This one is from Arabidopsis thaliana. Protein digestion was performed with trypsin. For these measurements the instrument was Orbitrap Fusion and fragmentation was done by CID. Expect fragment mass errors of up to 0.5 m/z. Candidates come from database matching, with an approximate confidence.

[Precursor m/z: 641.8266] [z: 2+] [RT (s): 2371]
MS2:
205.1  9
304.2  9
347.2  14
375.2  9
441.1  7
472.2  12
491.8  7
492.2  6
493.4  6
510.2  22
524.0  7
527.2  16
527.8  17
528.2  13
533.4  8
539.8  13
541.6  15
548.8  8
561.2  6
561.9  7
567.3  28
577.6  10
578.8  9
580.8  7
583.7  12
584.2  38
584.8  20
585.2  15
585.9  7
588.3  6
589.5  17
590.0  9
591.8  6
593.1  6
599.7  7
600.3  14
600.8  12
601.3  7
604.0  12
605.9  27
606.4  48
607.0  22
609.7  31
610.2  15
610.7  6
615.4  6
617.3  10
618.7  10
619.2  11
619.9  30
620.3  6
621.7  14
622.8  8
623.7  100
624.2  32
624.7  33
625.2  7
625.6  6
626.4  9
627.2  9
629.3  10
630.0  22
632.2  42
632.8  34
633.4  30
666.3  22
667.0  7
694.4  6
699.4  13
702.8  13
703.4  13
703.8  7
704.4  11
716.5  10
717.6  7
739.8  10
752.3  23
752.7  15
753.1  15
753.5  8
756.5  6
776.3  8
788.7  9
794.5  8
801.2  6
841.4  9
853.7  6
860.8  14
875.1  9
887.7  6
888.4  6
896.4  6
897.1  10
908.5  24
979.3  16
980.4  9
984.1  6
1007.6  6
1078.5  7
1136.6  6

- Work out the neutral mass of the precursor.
  A neutral mass of 1281.639 Da follows from (m/z − 1.00728) × 2.

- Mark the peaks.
  205.1	b2
304.2	b3
347.2	y3
375.2	b4
472.2	b5-NH3
492.2	y4-H2O
510.2	y4
539.8	y10 2+
567.3	y5
600.3	b6-NH3
617.3	b6
632.8	precursor-H2O 2+
666.3	y6
699.4	b7-NH3
716.5	b7
756.5	b8-NH3
776.3	y7-H2O
794.5	y7
908.5	y8
979.3	y9
980.4	y9 iso1
1007.6	b10
1078.5	y10
1136.6	b11

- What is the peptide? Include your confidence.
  {"GFVANQVGYAEK": 0.99}